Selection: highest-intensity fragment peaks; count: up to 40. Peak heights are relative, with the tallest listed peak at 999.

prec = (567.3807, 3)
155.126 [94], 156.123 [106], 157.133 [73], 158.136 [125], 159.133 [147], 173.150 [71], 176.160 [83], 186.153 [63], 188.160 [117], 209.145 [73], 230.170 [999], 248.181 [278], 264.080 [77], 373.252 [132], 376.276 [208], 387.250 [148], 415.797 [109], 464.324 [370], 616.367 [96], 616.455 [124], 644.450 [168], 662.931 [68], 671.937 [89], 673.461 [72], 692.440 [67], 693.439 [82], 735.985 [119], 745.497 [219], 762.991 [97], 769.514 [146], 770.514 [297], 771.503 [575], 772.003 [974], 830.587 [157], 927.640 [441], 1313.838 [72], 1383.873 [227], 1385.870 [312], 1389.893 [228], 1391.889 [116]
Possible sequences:
- [TMT6plex]-GK[TMT6plex]EPPK[TMT6plex]K[TMT6plex] | 0.98
Molecular formula: C67[13C]16H142N14[15N]4O18
Error: +2.1 ppm
Matched intensity: 38%
Backbone bonds with an ion: 4 of 6
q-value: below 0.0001
Protein: Heterogeneous nuclear ribonucleoprotein D-like (HNRNPDL, O14979)
Stretches of unproven order: G1-K2, P5-K6
Peak labels:
mz,ion
376.28,y1
830.59,y3
415.80,y3²⁺
927.64,y4
464.32,y4²⁺
644.45,b2
387.25,b3²⁺
662.93,b6²⁺
616.46,a2
745.50,a3
230.17,whole tag

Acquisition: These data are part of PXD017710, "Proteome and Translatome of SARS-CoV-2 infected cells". Sample source (organism): Homo sapiens. Conditions of this sample: run type: fraction series; material: cells; fraction: 6. The proteins had been digested by trypsin. The measurements used Q Exactive HF as the mass spectrometer and HCD for fragmentation.